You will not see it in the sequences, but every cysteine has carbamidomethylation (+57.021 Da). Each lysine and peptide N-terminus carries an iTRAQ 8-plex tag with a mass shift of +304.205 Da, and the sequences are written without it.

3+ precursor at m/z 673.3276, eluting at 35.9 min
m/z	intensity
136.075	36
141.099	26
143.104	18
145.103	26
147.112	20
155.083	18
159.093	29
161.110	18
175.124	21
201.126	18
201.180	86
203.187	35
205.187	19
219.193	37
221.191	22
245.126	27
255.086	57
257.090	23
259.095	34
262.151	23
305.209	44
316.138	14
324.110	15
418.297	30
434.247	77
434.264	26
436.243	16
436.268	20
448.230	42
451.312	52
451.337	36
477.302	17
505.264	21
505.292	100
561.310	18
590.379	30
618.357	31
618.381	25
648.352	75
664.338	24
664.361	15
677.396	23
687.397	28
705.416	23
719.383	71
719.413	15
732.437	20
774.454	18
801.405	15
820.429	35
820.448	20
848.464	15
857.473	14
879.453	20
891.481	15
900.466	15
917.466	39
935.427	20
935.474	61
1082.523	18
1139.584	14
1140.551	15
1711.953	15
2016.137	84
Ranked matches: {"EALSSSGFDTASLWSR": 0.99}
Modifications: only the fixed ones; Precursor mass error: -22.3 ppm; Share of listed intensity explained: 38%; Backbone bonds with an ion: 12 of 15; Protein match: PB1-like domain-containing protein (Ahy_A08g040669, A0A445BZZ4); Species: Arachis hypogaea
Fragment ions: 262.151 [y2], 448.230 [y3], 561.310 [y4], 648.352 [y5], 719.383 [y6], 820.429 [y7], 935.474 [y8], 1082.523 [y9], 434.247 [b1], 505.292 [b2], 618.381 [b3], 705.416 [b4], 245.126 [y2-NH3], 917.466 [y8-H2O], 687.397 [b4-H2O], 477.302 [a2], 590.379 [a3], 159.093 [immonium W]

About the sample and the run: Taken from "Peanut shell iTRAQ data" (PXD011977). Sampled organism(s): Arachis hypogaea. Sample conditions: run type: fraction series; material: shell; extract: high-pH reversed-phase peptide fraction; itraq channels: mixed treatment conditions. Proteins were proteolysed with trypsin. Mass spectrometer: TripleTOF 5600.